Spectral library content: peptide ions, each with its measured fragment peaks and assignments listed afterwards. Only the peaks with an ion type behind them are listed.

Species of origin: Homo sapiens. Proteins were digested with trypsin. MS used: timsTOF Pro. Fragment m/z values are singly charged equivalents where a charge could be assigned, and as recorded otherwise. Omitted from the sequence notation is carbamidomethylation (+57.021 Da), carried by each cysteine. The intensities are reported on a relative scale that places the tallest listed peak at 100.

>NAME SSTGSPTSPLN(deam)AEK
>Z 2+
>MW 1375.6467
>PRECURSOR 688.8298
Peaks
957.491[100] y(9) | 1376.663[61] prec | 672.359[26] y(6)
1184.584[19] y(12)-H2O | 1044.522[18] y(10) | 1101.542[18] y(11)
402.162[14] b(5)-H2O | 1202.593[14] y(12) | 860.436[14] y(8)
462.219[13] y(4) | 1026.516[11] y(10)-H2O | 420.173[10] b(5)
759.391[8] y(7) | 392.179[6] a(5) | 741.377[5] y(7)-H2O
1083.522[4] y(11)-H2O | 315.128[3] b(4)-H2O | 705.304[3] b(8)
517.233[3] b(6) | 276.153[3] y(2) | 326.168[2] int PLN(deam)
347.191[2] y(3) | 600.258[2] b(7)-H2O | 551.273[2] y(11)++
$$$$
Confidence in the match: almost certain

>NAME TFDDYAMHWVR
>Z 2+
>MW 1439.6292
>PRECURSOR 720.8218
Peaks
799.400[100] y(6) | 728.365[99] y(5) | 597.327[77] y(4)
1192.524[65] y(9) | 962.470[56] y(7) | 460.268[54] y(3)
1440.630[42] prec | 221.125[40] a(2) | 1077.495[31] y(8)
378.130[23] int FDD | 465.165[15] int DDYA | 539.245[15] y(8)++
614.246[12] a(5) | 350.134[10] int DYA | 642.240[9] b(5)
596.774[7] y(9)++
$$$$
Confidence in the match: almost certain